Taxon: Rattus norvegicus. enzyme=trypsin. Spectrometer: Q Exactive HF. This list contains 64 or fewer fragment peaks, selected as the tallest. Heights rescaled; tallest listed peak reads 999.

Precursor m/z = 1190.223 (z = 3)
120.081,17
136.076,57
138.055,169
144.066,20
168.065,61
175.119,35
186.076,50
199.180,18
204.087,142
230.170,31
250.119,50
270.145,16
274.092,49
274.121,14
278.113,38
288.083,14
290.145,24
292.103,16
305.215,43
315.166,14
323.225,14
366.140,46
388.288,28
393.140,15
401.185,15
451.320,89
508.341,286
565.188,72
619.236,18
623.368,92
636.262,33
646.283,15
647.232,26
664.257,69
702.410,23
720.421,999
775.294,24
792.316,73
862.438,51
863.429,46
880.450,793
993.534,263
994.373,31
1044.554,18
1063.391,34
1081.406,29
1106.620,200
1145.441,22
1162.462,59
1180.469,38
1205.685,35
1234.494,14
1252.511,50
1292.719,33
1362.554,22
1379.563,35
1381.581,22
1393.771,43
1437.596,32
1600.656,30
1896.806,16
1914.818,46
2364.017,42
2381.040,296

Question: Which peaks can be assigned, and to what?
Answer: y1 +K[+304.2071] at 451.320, y2 +G at 508.341, y3 +D at 623.368, y4 +P at 720.421, y5 +C[+57.0215] at 880.450, y6 +I at 993.534, y7 +L at 1106.620, y8 +V at 1205.685, y9 +S at 1292.719, y10 +T at 1393.771, b2 +NY at 278.113, b3 +D at 393.140, b5 +GD at 565.188, b6 +V at 664.257, b7 +Q at 792.316, b9 +SD at 994.373, b10 +S at 1081.406, b11 +V at 1180.469, b13 +AQ at 1379.563, y4-H2O at 702.410, y5-H2O at 862.438, y5-NH3 at 863.429, b6-NH3 at 647.232, b7-NH3 at 775.294, b10-H2O at 1063.391, b11-H2O at 1162.462, b12-NH3 at 1234.494, b13-NH3 at 1362.554, a2 at 250.119, a6 at 636.262, int(IC[+57.0215]) at 274.121, int(DGD) at 288.083, int(VQS) at 315.166, imm(Y) at 136.076, cleaved tag at 305.215

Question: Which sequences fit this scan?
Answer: NYDGDVQSDSVAQGYGSLGMMTSVLIC[+57.0215]PDGK[+304.2071] 99%

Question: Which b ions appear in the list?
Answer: b2, b3, b5, b6, b7, b9, b10, b11 and b13.

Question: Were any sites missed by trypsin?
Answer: No.

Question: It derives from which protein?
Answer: Isocitrate dehydrogenase [NADP] cytoplasmic (Idh1, P41562), residues 271 to 301 (not unique: other genes encoding it, 1).